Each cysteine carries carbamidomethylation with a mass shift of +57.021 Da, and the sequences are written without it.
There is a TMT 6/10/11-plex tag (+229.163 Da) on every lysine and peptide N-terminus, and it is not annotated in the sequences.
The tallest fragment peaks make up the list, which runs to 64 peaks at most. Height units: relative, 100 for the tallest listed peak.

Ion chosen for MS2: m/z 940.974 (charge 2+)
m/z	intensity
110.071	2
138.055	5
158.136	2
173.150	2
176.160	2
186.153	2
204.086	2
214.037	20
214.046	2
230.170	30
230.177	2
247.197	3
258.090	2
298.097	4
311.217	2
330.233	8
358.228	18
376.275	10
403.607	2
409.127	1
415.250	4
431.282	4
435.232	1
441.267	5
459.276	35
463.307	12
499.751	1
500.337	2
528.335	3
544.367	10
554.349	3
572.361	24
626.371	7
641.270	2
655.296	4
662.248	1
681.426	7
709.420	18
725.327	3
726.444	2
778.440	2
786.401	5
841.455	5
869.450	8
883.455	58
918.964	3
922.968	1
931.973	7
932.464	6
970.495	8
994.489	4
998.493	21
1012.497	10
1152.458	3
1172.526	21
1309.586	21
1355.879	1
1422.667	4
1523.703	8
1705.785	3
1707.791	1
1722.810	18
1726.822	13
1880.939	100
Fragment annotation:
376.275 → y1 +K
463.307 → y2 +S
626.371 → y3 +Y
786.401 → y4 +C
883.455 → y5 +P
1012.497 → y6 +E
1172.526 → y7 +C
1309.586 → y8 +H
655.296 → y8^2
1422.667 → y9 +I
358.228 → b1 +Q
459.276 → b2 +T
572.361 → b3 +I
709.420 → b4 +H
869.450 → b5 +C
435.232 → b5^2
998.493 → b6 +E
499.751 → b6^2
994.489 → y6-18
441.267 → b2-18
554.349 → b3-18
330.233 → a1
431.282 → a2
544.367 → a3
681.426 → a4
841.455 → a5
970.495 → a6
931.973 → precursor-18^2
932.464 → precursor-17^2
1880.939 → precursor
258.090 → PC internal
298.097 → HC internal
110.071 → immonium H
230.170 → intact tag
Top candidate: QTIHCEPCYSK
ID confidence: confident, 99%
PTMs: only the fixed ones; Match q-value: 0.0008; Order not shown by the fragments: none

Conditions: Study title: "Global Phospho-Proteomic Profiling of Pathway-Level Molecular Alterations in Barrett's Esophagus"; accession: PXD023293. Source organism: Homo sapiens. Protease for the digest: trypsin. Data acquired on Q Exactive HF-X. Charge deconvolution was applied to those fragments whose charge was readable.